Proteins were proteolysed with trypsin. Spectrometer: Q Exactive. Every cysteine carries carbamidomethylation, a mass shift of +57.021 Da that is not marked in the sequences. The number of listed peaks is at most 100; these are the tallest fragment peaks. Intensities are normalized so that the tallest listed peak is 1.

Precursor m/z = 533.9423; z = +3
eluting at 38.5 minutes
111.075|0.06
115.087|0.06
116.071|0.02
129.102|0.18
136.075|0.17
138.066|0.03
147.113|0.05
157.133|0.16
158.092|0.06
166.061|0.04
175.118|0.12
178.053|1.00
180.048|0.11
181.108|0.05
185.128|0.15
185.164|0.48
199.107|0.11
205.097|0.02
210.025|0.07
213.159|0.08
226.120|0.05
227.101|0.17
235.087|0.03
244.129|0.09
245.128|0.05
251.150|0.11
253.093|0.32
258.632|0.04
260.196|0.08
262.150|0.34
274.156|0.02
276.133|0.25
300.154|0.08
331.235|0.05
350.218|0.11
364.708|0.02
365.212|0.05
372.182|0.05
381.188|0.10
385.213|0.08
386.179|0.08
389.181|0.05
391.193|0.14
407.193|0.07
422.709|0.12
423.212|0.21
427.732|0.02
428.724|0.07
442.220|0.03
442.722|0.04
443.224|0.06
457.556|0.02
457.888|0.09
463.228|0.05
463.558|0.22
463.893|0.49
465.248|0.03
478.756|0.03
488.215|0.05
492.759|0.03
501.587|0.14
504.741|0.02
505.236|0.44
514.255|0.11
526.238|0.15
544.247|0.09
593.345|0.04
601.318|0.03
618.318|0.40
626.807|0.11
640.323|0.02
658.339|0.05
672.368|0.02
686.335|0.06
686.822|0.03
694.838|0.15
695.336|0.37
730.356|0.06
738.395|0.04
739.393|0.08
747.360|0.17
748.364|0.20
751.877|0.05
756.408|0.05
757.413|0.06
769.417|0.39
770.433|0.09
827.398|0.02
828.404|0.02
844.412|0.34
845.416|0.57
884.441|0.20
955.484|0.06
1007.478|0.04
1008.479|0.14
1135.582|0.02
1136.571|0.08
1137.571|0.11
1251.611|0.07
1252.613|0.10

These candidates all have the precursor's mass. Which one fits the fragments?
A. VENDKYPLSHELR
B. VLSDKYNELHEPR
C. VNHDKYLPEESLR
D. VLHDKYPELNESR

Option: D; peptide: VLHDKYPELNESR.

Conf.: 99%
Assignments: 175.118 -> y1+ +R; 262.150 -> y2+ +S; 391.193 -> y3+ +E; 505.236 -> y4+ +N; 618.318 -> y5+ +L; 747.360 -> y6+ +E; 844.412 -> y7+ +P; 422.709 -> y7++; 1007.478 -> y8+ +Y; 1135.582 -> y9+ +K; 463.228 -> y11+++ +HD; 213.159 -> b2+ +VL; 350.218 -> b3+ +H; 465.248 -> b4+ +D; 593.345 -> b5+ +K; 756.408 -> b6+ +Y; 158.092 -> y1-NH3+; 245.128 -> y2-NH3+; 488.215 -> y4-NH3+; 827.398 -> y7-NH3+; 738.395 -> b6-H2O+; 185.164 -> a2+; 381.188 -> int. HDK; 407.193 -> int. DKY; 544.247 -> int. HDKY; 136.075 -> immonium Y; 828.404 -> y7-NH3+ M+1